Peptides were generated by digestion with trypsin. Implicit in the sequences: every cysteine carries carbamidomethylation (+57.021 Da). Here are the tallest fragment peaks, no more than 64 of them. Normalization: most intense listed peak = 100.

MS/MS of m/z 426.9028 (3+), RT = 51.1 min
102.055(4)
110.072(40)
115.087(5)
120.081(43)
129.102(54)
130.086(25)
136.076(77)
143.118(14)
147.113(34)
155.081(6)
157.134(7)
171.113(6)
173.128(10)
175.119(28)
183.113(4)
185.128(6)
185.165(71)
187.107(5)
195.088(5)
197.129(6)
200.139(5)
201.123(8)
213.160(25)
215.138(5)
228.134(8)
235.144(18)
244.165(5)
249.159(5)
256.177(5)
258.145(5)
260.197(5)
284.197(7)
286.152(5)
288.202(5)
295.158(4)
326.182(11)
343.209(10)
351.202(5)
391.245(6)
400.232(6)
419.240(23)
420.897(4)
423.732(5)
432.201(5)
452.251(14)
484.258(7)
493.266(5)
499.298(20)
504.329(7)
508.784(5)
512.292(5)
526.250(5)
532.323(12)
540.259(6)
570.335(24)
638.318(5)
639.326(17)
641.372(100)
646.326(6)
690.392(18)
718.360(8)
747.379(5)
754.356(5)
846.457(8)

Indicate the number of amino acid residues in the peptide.
Peptide length = 11 residues.

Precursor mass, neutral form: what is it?
Computed: 1277.687 Da. Method: (m/z − 1.00728) × 3.

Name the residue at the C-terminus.
K = lysine.

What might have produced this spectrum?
{"RVYLTGHTGFK": "firm, 99%"}

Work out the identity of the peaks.
- 110.072: H immonium
- 120.081: b(2)-NH3²⁺
- 129.102: y(1)-H2O
- 130.086: y(1)-NH3
- 136.076: Y immonium
- 147.113: y(1)
- 256.177: b(2)
- 286.152: y(5)-H2O²⁺
- 295.158: y(5)²⁺
- 351.202: y(3)
- 391.245: a(3)
- 419.240: b(3)
- 420.897: precursor-H2O³⁺
- 452.251: y(4)
- 484.258: b(9)-H2O²⁺
- 493.266: b(9)²⁺
- 504.329: a(4)
- 532.323: b(4)
- 646.326: y(6)
- 690.392: b(6)
- 747.379: y(7)

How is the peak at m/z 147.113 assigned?
The peak at m/z 147.113 belongs to y(1), i.e. the last residue (K), charge 1+.

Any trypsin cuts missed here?
The enzyme failed to cut after R1, giving a count of 1.

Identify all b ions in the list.
b2, b3, b4, b6 and b9.

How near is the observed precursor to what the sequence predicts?
The calculated m/z is 426.9033, so the error is -1.2 ppm.